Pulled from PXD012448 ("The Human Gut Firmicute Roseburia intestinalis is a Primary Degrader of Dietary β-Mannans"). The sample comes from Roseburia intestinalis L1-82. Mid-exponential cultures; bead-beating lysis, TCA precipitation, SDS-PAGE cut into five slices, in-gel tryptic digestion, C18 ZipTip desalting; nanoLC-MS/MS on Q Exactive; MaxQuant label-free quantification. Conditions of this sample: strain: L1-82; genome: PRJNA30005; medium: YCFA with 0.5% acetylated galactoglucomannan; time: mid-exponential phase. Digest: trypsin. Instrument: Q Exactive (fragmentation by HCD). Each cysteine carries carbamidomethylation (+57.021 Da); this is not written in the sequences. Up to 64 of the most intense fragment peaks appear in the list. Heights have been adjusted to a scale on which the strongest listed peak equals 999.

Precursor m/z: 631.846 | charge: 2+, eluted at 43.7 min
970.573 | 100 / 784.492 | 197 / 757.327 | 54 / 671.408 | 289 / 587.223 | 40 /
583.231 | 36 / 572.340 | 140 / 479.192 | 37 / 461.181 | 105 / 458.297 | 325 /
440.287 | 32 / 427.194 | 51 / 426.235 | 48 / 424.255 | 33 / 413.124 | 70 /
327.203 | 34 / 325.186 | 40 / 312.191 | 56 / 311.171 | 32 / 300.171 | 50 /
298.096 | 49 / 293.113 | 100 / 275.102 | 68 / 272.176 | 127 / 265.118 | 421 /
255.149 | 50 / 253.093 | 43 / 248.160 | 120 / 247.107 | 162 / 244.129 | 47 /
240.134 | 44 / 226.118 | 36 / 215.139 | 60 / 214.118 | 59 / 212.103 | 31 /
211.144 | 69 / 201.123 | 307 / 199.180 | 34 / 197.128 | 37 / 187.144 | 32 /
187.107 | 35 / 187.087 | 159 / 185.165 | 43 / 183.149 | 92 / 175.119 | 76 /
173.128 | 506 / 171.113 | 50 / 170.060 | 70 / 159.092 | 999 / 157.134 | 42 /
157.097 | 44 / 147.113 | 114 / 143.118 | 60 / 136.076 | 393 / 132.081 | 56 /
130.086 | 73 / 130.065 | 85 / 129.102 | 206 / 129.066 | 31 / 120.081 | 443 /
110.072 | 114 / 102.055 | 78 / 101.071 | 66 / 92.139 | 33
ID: EYWIVNPLTK, 0.99
PTMs: none
Elemental formula: C61H91N13O16
Calculated monoisotopic mass: 1261.6707 Da
Backbone bonds with an ion: 7 of 9
Measured neutral mass: 1261.677 Da
Order not fixed by the main ion series: E1-Y2, P7-L8
Identified fragments: 102.055 a1+; 129.102 y1-H2O+; 130.086 y1-NH3+; 136.076 Imm-Y; 147.113 y1+; 159.092 Imm-W; 183.149 internal PL-CO; 187.144 internal LT-CO; 197.128 internal LT-H2O; 211.144 internal PL; 212.103 internal NP; 214.118 internal VN; 215.139 internal LT; 248.160 y2+; 265.118 a2+; 272.176 internal WI-CO; 275.102 b2-H2O+; 293.113 b2+; 300.171 internal WI; 311.171 internal VNP; 312.191 internal PLT; 325.186 internal NPL; 327.203 y6-H2O++; 424.255 internal IVNP; 426.235 internal NPLT; 440.287 y4-H2O+; 458.297 y4+; 461.181 b3-H2O+; 479.192 b3+; 572.340 y5+; 671.408 y6+; 784.492 y7+; 970.573 y8+